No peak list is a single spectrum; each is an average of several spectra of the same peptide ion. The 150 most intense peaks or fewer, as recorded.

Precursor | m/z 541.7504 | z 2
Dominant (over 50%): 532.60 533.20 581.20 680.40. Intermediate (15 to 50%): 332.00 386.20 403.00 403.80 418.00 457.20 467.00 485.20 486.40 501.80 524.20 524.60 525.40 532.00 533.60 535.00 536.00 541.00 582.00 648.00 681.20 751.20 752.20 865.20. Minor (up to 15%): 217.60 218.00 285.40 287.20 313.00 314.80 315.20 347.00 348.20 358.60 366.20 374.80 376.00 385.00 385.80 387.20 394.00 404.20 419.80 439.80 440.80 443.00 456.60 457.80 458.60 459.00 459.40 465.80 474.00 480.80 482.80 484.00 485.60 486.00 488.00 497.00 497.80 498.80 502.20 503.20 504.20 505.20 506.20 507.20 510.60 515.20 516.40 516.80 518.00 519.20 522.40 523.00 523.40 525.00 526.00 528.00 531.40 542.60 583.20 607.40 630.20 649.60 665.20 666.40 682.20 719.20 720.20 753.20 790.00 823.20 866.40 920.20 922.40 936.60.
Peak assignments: 347.00 y3, 418.00 y4, 581.20 y5, 680.40 y6, 751.20 y7, 865.20 y8, 922.40 y9, 218.00 b2, 332.00 b3, 403.00 b4, 502.20 b5, 665.20 b6, 314.80 b3-NH3, 385.00 b4-H2O, 648.00 b6-NH3, 719.20 b7-NH3, 532.60 prec-H2O(2+), 752.20 y7 13C
Sequences that fit: {"C(+57.02)GNAVYAAEK": "99%"}
Modifications: carbamidomethylation on C1 | Explained intensity: 29%

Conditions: Sample source (organism): Danio rerio. Fragmentation technique: CID. Fragment tolerance: 0.5 m/z.